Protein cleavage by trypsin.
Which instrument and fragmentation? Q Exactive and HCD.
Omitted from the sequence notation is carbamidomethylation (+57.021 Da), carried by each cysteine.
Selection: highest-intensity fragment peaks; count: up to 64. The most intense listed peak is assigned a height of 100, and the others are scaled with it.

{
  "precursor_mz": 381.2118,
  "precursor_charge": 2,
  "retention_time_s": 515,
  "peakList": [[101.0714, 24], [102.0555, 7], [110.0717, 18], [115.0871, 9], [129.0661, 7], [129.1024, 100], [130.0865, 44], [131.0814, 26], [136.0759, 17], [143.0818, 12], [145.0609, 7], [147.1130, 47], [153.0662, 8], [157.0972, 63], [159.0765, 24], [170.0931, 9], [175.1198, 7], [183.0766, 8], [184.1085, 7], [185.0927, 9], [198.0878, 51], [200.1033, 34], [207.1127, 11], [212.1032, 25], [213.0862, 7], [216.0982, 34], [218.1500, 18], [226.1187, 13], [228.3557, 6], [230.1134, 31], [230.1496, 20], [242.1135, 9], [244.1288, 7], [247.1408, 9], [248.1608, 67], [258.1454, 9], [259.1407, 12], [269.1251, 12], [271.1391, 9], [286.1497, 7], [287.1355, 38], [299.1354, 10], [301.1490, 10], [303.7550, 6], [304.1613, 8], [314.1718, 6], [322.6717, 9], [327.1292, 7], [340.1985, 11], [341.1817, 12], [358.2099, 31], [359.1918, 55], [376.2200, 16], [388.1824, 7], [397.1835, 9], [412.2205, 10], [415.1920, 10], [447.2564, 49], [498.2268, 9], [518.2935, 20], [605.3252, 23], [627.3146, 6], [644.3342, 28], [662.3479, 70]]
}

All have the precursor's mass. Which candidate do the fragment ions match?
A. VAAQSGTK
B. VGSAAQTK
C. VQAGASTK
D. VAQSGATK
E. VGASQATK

Option B.

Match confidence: 0.99
Fragment annotation:
mz,ion
101.0714,immonium Q
115.0871,internal AA-CO
129.1024,a2
130.0865,y1-NH3
131.0814,internal SA-CO
143.0818,internal AA
145.0609,internal GS
147.1130,y1
157.0972,b2
159.0765,internal SA
198.0878,internal GSA-H2O
200.1033,internal AQ
212.1032,internal QT-H2O
216.0982,internal GSA
226.1187,b3-H2O
230.1134,internal QT
230.1496,y2-H2O
244.1288,b3
248.1608,y2
271.1391,internal AAQ
287.1355,internal GSAA
301.1490,internal AQT
322.6717,y7-H2O++
358.2099,y3-H2O
359.1918,y3-NH3
376.2200,y3
447.2564,y4
518.2935,y5
605.3252,y6
644.3342,y7-H2O
662.3479,y7